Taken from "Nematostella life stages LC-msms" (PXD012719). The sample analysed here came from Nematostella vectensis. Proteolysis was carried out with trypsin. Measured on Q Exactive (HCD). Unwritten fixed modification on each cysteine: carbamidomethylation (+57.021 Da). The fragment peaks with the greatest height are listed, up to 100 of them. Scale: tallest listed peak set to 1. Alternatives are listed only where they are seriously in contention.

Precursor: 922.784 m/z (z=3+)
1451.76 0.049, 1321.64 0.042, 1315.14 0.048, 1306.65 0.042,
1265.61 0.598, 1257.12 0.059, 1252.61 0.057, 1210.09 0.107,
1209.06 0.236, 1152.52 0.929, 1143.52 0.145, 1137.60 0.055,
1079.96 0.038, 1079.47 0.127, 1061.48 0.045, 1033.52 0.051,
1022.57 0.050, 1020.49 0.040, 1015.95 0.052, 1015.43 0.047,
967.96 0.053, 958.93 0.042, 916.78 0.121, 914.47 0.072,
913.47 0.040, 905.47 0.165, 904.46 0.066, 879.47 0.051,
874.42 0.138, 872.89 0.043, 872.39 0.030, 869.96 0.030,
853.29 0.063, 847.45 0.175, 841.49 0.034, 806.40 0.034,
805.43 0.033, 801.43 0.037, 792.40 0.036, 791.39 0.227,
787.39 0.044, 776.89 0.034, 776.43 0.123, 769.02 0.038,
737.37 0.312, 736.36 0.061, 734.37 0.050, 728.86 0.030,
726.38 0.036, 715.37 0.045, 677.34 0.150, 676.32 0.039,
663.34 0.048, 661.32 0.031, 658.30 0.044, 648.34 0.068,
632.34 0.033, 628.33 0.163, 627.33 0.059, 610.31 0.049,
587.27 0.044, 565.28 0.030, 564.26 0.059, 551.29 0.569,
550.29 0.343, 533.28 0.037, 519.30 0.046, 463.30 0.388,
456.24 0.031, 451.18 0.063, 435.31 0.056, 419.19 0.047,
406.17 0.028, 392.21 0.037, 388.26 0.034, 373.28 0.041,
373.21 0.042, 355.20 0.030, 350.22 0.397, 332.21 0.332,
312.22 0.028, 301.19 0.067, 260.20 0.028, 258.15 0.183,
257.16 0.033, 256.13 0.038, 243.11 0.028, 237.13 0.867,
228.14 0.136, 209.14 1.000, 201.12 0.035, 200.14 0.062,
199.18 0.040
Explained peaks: 388.26 is y3 +LQK, 519.30 is y4 +M, 648.34 is y5 +E, 776.43 is y6 +K, 1022.57 is y8 +VF, 1137.60 is y9 +D, 1252.61 is y10 +D, 1451.76 is y12 +AK, 726.38 is y12²⁺, 1152.52 is y20²⁺, 1209.06 is y21²⁺ +L, 1265.61 is y22²⁺ +I, 1315.14 is y23²⁺ +V, 237.13 is b2 +HV, 350.22 is b3 +I, 463.30 is b4 +L, 658.30 is b12²⁺, 872.89 is b16²⁺, 257.16 is y2-H2O, 258.15 is y2-NH3, 958.93 is y16-NH3²⁺, 1143.52 is y20-H2O²⁺, 1257.12 is y22-NH3²⁺, 1306.65 is y23-NH3²⁺, 332.21 is b3-H2O, 209.14 is a2, 435.31 is a4, 916.78 is prec-H2O³⁺, 200.14 is int. AK, 355.20 is int. LPGS
First choice: HVILPGSEHDDDAKDDVFKEMLQK
Confidence: very high
Modified residues: none
Formula: C120H188N32O41S
Cleavages seen: 12 of 23
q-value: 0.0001
Taxon: Nematostella vectensis
Neutral mass: 2765.330 Da